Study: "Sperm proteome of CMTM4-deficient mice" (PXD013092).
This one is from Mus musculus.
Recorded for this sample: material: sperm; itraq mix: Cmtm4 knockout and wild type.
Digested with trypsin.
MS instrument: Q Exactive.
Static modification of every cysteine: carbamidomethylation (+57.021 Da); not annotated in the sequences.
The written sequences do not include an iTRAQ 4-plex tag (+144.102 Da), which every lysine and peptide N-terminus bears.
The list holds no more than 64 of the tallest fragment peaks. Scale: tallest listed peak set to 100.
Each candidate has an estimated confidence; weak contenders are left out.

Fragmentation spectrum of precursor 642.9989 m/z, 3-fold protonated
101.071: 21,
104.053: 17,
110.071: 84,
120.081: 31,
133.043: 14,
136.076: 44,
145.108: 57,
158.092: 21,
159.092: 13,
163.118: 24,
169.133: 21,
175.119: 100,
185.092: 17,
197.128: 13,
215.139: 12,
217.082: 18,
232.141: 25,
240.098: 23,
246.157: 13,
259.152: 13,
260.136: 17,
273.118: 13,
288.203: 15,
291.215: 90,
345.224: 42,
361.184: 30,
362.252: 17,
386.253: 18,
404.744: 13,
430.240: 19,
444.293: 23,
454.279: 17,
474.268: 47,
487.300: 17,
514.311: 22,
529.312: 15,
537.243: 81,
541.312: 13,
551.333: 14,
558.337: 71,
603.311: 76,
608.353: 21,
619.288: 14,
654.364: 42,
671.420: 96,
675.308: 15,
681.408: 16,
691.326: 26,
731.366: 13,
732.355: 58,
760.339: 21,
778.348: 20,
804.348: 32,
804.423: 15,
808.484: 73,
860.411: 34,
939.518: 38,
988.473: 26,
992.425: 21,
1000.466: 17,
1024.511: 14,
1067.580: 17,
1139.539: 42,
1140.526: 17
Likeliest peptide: SELEEQQMHLNVGLR (99%)
Bonds covered: 14 of 14
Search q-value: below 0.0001
Neutral mass: 1925.975 Da
Fragment ions: imm(Q) = 101.071 | imm(M) = 104.053 | imm(H) = 110.071 | intact tag = 145.108 | y1-NH3+ = 158.092 | y1+ = 175.119 | b1+ = 232.141 | y2+ = 288.203 | y3+ = 345.224 | b2+ = 361.184 | y7++ = 404.744 | y4+ = 444.293 | b3+ = 474.268 | y5-NH3+ = 541.312 | y5+ = 558.337 | b4+ = 603.311 | y6+ = 671.420 | b5+ = 732.355 | y7+ = 808.484 | b6+ = 860.411 | y8+ = 939.518 | b7+ = 988.473 | y9+ = 1067.580